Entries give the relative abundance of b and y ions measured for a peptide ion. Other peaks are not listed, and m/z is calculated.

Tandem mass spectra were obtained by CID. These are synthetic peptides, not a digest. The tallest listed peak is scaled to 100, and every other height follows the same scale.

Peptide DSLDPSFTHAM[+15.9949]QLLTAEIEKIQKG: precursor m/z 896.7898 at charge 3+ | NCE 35
287.19 1 y5^2
316.15 14 b3
332.19 10 y3
408.25 6 y7^2
431.18 44 b4
445.28 17 y4
472.77 9 y8^2
508.29 16 y9^2
528.23 6 b5
536.24 5 b10^2
573.37 47 y5
609.76 14 b11^2
615.26 15 b6
615.36 15 y11^2
671.90 18 y12^2
673.79 14 b12^2
702.41 48 y6
730.33 46 b13^2
735.93 9 y13^2
762.33 90 b7
786.87 39 b14^2
815.50 69 y7
837.40 70 b15^2
844.97 28 y15^2
863.38 33 b8
872.91 22 b16^2
913.50 48 y16^2
937.44 38 b17^2
944.54 50 y8
964.02 96 y17^2
993.98 15 b18^2
1000.44 12 b9
1015.58 46 y9
1037.55 45 y18^2
1058.50 24 b19^2
1071.47 8 b10
1116.63 70 y10
1122.55 21 b20^2
1179.09 32 b21^2
1187.11 100 y21^2
1218.51 9 b11
1229.71 25 y11
1243.65 90 y22^2
1342.79 7 y12
1346.57 7 b12
1459.65 9 b13
1470.85 2 y13
1572.74 10 b14
1617.89 1 y14
1673.78 2 b15
1688.93 2 y15
1744.82 3 b16
1927.03 1 y17
1986.95 1 b18

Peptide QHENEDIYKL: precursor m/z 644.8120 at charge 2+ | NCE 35
260.20 95 y2
266.12 30 b2
326.19 8 y5^2
377.14 11 b6^2
390.71 4 y6^2
395.17 15 b3
423.26 85 y3
509.21 20 b4
512.25 53 y8^2
515.22 26 b8^2
536.34 81 y4
579.26 77 b9^2
580.78 100 y9^2
638.25 43 b5
651.37 26 y5
753.28 18 b6
780.41 15 y6
866.36 35 b7
894.46 27 y7
1023.50 63 y8
1029.43 71 b8

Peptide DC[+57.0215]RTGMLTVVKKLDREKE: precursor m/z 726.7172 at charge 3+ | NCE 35
267.11 6 b4^2
276.06 24 b2
276.16 24 y2
361.14 2 b6^2
395.21 6 y6^2
405.20 7 y3
417.68 12 b7^2
432.17 5 b3
459.26 49 y7^2
468.21 15 b8^2
523.30 31 y8^2
533.21 11 b4
561.30 91 y4
567.28 25 b10^2
590.24 20 b5
622.37 24 y10^2
631.32 29 b11^2
672.90 37 y11^2
676.33 27 y5
695.37 53 b12^2
751.91 53 b13^2
789.41 85 y6
809.43 83 b14^2
823.47 23 y14^2
834.36 10 b7
873.99 27 y15^2
887.48 39 b15^2
917.51 100 y7
935.41 25 b8
952.00 37 b16^2
952.04 37 y16^2
1016.05 73 b17^2
1034.48 37 b9
1045.60 30 y8
1133.54 54 b10
1144.67 13 y9
1261.64 12 b11
1617.85 3 b14

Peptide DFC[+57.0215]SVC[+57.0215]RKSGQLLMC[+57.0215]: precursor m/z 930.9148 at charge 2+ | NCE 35
263.10 1 b2
310.09 3 y2
423.13 10 b3
423.17 10 y3
463.19 1 b7^2
468.74 2 y8^2
510.17 4 b4
527.23 2 b8^2
536.26 1 y4
570.75 3 b9^2
609.23 4 b5
626.80 3 y10^2
663.29 5 b11^2
676.34 4 y11^2
719.85 18 y12^2
721.34 6 y6
769.26 6 b6
776.37 21 b13^2
799.87 10 y13^2
808.37 9 y7
841.89 61 b14^2
873.40 100 y14^2
925.37 1 b7
936.46 3 y8
1053.46 16 b8
1092.57 9 y9
1140.49 11 b9
1197.51 5 b10
1252.60 9 y10
1325.57 10 b11
1351.66 1 y11
1438.66 16 b12
1438.70 16 y12
1551.74 6 b13
1598.73 1 y13
1682.78 1 b14

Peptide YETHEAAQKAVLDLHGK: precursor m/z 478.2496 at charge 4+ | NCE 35
147.11 1 y1
152.10 1 y4^3
171.10 3 y3^2
190.44 1 y5^3
204.13 4 y2
227.64 34 y4^2
261.16 1 y7^3
266.11 3 b4^2
285.16 1 y5^2
293.11 12 b2
327.53 1 y9^3
330.63 3 b5^2
341.19 10 y3
353.50 1 b9^3
366.15 3 b6^2
370.22 1 y10^3
377.18 2 b10^3
391.23 2 y7^2
394.16 2 b3
410.20 5 b11^3
417.58 10 y12^3
426.75 8 y8^2
447.90 4 b12^3
454.28 17 y4
460.59 8 y13^3
465.70 8 b8^2
486.24 1 b13^3
490.80 2 y9^2
506.28 9 y14^3
523.94 4 b14^3
529.75 2 b9^2
531.22 5 b4
539.96 100 y15^3
554.83 3 y10^2
565.27 4 b10^2
569.30 14 y5
569.62 14 b15^3
588.63 9 b16^3
590.35 8 y11^2
614.80 7 b11^2
625.86 7 y12^2
660.26 3 b5
671.34 3 b12^2
682.39 13 y6
690.39 11 y13^2
728.86 46 b13^2
731.30 3 b6
781.46 5 y7
785.40 3 b14^2
802.34 2 b7
809.44 1 y15^2
852.49 3 y8
882.44 1 b16^2
930.40 4 b8
980.59 1 y9
1058.49 1 b9
1129.53 1 b10

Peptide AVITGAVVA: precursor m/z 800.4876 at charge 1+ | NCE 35
284.20 1 b3
385.24 1 b4
416.25 1 y5
442.27 2 b5
513.30 17 b6
517.30 5 y6
612.37 87 b7
630.38 4 y7
711.44 100 b8
729.45 3 y8

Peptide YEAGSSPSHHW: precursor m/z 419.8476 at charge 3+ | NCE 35
205.10 4 y1
240.11 1 y3^2
293.11 29 b2
332.15 7 y5^2
342.16 3 y2
364.15 9 b3
375.67 4 y6^2
421.17 1 b4
447.70 9 y8^2
479.21 1 y3
483.21 100 y9^2
508.20 2 b5
527.22 6 b10^2
547.74 13 y10^2
566.25 4 y4
595.24 2 b6
663.30 4 y5
692.29 1 b7
750.33 1 y6
779.32 1 b8
837.36 1 y7
894.39 1 y8
916.38 1 b9

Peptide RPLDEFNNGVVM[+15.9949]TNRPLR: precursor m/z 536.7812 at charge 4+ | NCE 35
175.12 1 y1
181.12 1 y4^3
184.13 1 b3^2
193.13 1 y3^2
219.14 1 y5^3
241.64 1 b4^2
254.16 5 b2
271.18 1 y4^2
288.20 1 y2
306.16 2 b5^2
328.20 1 y5^2
334.86 6 y8^3
367.25 2 b3
367.88 3 y9^3
378.73 1 y6^2
379.70 14 b6^2
385.26 1 y3
386.89 1 y10^3
436.72 20 b7^2
452.25 11 y7^2
482.27 5 b4
493.74 24 b8^2
501.78 100 y8^2
511.94 6 y13^3
522.25 14 b9^2
541.36 1 y4
551.31 18 y9^2
554.95 8 y14^3
571.78 30 b10^2
579.82 66 y10^2
593.29 1 y15^3
611.31 20 b5
619.64 17 b16^3
621.32 4 b11^2
630.99 1 y16^3
636.85 40 y11^2
655.40 1 y5
657.34 1 b17^3
663.34 1 y17^3
693.87 18 y12^2
694.84 4 b12^2
745.36 1 b13^2
756.45 1 y6
758.38 14 b6
767.40 2 y13^2
802.38 1 b14^2
831.92 1 y14^2
872.43 5 b7
880.43 1 b15^2
889.44 2 y15^2
903.48 1 y7
928.96 1 b16^2
986.47 1 b8
1002.55 1 y8
1043.49 2 b9
1142.56 1 b10

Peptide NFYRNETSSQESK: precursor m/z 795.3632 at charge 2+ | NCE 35
234.14 39 y2
262.12 6 b2
363.19 20 y3
412.69 10 b6^2
425.18 5 b3
491.25 12 y4
506.73 7 b8^2
578.28 30 y5
581.28 33 b4
583.28 17 y10^2
665.31 60 y6
695.33 45 b5
722.31 11 b12^2
766.36 95 y7
824.37 80 b6
895.40 15 y8
925.42 52 b7
1009.44 23 y9
1012.45 52 b8
1099.48 81 b9
1165.54 10 y10
1227.54 51 b10
1328.61 29 y11
1356.58 100 b11
1443.61 28 b12

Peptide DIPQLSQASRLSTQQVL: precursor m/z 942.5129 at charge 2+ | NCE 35
326.17 1 b3
359.23 4 y3
454.23 1 b4
487.29 1 y4
516.30 1 y9^2
548.79 1 b10^2
567.31 1 b5
588.34 2 y5
605.33 1 b11^2
648.85 1 b12^2
654.35 1 b6
659.36 1 y12^2
675.37 3 y6
699.37 1 b13^2
763.40 9 b14^2
779.93 1 y14^2
782.40 1 b7
788.45 4 y7
827.43 28 b15^2
828.46 26 y15^2
853.44 3 b8
876.97 100 b16^2
885.00 6 y16^2
1031.58 2 y9
1096.57 9 b10
1102.62 1 y10
1209.66 13 b11
1230.68 1 y11
1296.69 9 b12
1317.71 2 y12
1397.74 7 b13
1430.80 1 y13
1525.80 15 b14
1558.85 1 y14
1653.86 1 b15
1655.91 1 y15